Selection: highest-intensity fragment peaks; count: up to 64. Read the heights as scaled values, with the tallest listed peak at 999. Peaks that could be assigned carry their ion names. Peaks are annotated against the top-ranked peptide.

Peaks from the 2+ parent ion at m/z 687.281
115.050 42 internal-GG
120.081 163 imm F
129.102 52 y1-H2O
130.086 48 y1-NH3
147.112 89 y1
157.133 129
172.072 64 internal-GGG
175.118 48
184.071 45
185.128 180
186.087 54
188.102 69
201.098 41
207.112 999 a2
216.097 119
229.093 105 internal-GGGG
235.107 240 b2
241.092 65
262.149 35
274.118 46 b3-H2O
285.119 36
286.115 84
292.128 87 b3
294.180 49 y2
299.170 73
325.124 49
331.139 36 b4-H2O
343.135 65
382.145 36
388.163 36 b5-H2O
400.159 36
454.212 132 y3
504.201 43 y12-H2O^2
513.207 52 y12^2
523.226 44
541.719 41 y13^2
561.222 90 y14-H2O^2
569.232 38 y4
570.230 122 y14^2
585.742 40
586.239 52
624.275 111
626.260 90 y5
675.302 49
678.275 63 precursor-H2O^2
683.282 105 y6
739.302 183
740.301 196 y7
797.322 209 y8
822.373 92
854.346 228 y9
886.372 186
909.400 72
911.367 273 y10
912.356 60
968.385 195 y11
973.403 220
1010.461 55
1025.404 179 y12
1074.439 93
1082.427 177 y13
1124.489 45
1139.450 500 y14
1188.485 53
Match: SFGGGGGGGGGGDC[Carbamidomethyl]FK
Assignment confidence: 99%
Modifications: carbamidomethylation on C14
Chemical formula: C56H80N18O21S
Monoisotopic mass: 1372.5466 Da
Cleavages seen: 14 of 15
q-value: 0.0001
Order not shown by the fragments: S1-F2
Probably mixed in: IANTSFDTNM[Oxidation]SR, charge 2, m/z 686.81; its peaks: 175.118 y1, 185.128 b2, 262.149 y2, 299.170 b3, 523.226 y4, 624.275 y5, 739.302 y6, 886.372 y7, 973.403 y8, 1188.485 y10

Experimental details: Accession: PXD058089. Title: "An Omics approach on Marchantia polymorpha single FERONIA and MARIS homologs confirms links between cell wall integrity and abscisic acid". Source species: Marchantia polymorpha. Sample conditions: run type: fraction series; material: thallus with rhizoids; pooled conditions: Tak-1, Tak-2, Mpfer-1, Mpmri-1; extract: strong cation exchange fractionation; fraction: SCX fraction 5. The protease here was trypsin. Instrument used: Q Exactive Plus. Fragmentation used: HCD.